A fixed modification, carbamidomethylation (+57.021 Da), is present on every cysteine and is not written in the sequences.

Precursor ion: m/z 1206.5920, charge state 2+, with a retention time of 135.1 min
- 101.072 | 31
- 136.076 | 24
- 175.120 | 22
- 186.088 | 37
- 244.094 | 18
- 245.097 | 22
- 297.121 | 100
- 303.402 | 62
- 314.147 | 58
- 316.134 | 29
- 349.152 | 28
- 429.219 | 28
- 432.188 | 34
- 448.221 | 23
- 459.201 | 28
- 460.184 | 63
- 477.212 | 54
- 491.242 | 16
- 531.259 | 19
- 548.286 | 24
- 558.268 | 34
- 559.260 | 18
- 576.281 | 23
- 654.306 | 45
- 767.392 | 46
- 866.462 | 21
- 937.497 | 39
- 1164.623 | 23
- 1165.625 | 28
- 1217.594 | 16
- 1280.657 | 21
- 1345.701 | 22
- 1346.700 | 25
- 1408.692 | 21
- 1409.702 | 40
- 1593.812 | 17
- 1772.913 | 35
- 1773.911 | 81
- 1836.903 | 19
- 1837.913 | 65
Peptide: QGQYVPM[+15.9949]AIEDQVAVIYCGVR
Confidence in the match: 99%
Mass error: +3.4 ppm
Share of listed intensity explained: 69%
Bonds covered: 12 of 20
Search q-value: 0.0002
From protein: ATP synthase subunit alpha, mitochondrial (blw, P35381)
Order not fixed by the main ion series: Q1-G2, P6-I9, E10-D11, Q12-V13, C18-V20
Fragment ions:
101.072	a1+
136.076	Y immonium
175.120	y1+
186.088	b2+
244.094	internal DQ
245.097	internal PM[+15.9949]
297.121	b3-NH3+
314.147	b3+
316.134	internal PM[+15.9949]A
349.152	internal GQY
429.219	internal PM[+15.9949]AI
448.221	internal GQYV
459.201	b4-H2O+
460.184	b4-NH3+
477.212	b4+
491.242	y4+
548.286	a5+
558.268	b5-H2O+
576.281	b5+
654.306	y5+
767.392	y6+
866.462	y7+
937.497	y8+
1164.623	y10+
1165.625	y10+ M+1
1408.692	y12+
1772.913	y16-CH4SO+
1836.903	y16+

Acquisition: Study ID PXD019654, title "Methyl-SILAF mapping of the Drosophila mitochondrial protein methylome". The sample was obtained from Drosophila melanogaster. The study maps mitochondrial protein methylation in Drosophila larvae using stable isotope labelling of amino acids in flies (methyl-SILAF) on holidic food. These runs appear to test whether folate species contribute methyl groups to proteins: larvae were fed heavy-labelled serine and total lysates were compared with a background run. Protein cleavage by trypsin. For these spectra the fragmentation method was HCD.